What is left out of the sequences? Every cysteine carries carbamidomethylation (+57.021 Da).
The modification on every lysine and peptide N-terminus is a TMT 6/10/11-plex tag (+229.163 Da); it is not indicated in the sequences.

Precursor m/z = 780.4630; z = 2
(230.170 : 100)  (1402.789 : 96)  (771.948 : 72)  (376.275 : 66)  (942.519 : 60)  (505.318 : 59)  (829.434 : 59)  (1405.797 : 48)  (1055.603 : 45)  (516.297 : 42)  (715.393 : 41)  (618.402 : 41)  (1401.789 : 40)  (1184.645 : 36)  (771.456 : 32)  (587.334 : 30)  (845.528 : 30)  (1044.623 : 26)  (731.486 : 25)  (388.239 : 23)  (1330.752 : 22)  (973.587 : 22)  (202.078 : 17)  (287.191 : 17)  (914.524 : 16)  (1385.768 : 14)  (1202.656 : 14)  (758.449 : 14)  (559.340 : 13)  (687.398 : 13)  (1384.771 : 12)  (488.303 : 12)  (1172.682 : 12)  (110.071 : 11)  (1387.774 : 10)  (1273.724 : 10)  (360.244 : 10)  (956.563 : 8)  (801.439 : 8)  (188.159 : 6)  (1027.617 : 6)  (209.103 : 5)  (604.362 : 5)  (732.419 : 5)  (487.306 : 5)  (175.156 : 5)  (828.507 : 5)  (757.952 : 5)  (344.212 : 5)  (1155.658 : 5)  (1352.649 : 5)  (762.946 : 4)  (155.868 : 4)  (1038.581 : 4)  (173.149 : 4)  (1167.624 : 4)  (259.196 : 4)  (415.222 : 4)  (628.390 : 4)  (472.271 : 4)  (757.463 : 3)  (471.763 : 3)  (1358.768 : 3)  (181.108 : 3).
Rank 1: GTQAQNLIEK
ID confidence: very strong
Lower-ranked matches: none close
Mods: only the fixed ones
Molecular formula: C62[13C]8H120N16[15N]2O21
Calculated mass: 1558.9085 Da
Precursor mass error: +1.9 ppm
Cleavages seen: 9 of 9
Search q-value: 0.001
Measured neutral mass: 1558.911 Da
Order not fixed by the main ion series: none
Peak annotations: 376.275 y1 | 505.318 y2 | 618.402 y3 | 731.486 y4 | 845.528 y5 | 973.587 y6 | 1044.623 y7 | 1172.682 y8 | 1273.724 y9 | 287.191 b1 | 388.239 b2 | 516.297 b3 | 587.334 b4 | 715.393 b5 | 829.434 b6 | 942.519 b7 | 1055.603 b8 | 1184.645 b9 | 487.306 y2-H2O | 828.507 y5-NH3 | 956.563 y6-NH3 | 1155.658 y8-NH3 | 1038.581 b8-NH3 | 1167.624 b9-NH3 | 259.196 a1 | 360.244 a2 | 488.303 a3 | 559.340 a4 | 687.398 a5 | 801.439 a6 | 914.524 a7 | 771.456 p-H2O²⁺ | 771.948 p-NH3²⁺ | 230.170 intact tag

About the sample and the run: Derived from Chryseobacterium sp. P567. The sample: strain: WX1; material: cells; time: 24 h; medium: doxycycline degradation medium. Proteins were proteolysed with trypsin. Recorded with HCD fragmentation (instrument: Orbitrap Exploris 480).